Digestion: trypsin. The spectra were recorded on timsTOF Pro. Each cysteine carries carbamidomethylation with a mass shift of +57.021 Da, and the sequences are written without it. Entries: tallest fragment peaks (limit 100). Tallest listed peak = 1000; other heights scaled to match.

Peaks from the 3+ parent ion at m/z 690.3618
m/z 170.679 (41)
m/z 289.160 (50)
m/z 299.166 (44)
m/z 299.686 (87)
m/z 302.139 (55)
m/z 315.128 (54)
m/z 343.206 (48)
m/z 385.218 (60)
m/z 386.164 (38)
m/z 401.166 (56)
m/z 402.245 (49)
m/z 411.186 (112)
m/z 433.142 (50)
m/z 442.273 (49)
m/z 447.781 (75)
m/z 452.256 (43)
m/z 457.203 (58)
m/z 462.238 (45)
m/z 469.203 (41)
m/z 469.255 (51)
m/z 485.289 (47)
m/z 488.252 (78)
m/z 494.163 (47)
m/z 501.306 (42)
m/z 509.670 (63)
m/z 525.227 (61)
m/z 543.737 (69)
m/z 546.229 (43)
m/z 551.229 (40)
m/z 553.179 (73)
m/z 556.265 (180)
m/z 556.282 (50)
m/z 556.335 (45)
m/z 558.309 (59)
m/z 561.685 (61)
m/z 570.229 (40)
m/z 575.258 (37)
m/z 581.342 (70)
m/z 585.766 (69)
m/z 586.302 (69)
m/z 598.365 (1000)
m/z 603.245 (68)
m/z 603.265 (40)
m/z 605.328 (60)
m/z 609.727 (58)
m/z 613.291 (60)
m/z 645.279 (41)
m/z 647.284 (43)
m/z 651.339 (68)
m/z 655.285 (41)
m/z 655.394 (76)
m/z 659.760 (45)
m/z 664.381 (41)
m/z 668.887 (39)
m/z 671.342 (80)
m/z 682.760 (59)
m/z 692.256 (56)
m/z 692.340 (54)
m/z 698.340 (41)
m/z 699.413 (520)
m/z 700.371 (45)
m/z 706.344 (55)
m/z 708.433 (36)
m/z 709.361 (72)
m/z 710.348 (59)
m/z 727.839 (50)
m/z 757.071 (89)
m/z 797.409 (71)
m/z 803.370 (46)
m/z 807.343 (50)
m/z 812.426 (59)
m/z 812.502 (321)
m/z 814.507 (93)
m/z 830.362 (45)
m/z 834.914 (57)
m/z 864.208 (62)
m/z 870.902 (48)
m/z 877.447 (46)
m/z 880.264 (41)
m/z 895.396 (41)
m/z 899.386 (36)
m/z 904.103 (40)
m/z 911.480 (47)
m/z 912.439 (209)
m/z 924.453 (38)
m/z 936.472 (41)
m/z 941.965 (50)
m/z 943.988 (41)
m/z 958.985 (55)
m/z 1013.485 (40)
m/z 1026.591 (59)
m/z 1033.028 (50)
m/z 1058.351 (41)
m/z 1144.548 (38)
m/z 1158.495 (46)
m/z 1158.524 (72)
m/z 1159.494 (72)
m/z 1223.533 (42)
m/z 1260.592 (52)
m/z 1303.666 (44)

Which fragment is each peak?
289.160 is y2 +NR, 402.245 is y3 +L, 501.306 is y4 +V, 598.365 is y5 +P, 299.686 is y5^2+, 699.413 is y6 +T, 812.502 is y7 +L, 1026.591 is y9 +DV, 556.265 is b5, 613.291 is b6 +G, 797.409 is b8 +LA, 912.439 is b9 +D, 385.218 is y3-NH3, 581.342 is y5-NH3, 812.426 is y15-H2O^2+, 411.186 is b4-NH3, 315.128 is int(NEA), 386.164 is int(EAQG)

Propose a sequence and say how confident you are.
* LNEAQGLADMDVLTPVLNR, confident, 99%

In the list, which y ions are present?
y2, y3, y4, y5, y6, y7 and y9.

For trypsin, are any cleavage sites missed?
No.

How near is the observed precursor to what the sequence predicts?
From the calculated m/z, 690.3614, an error of +0.6 ppm follows.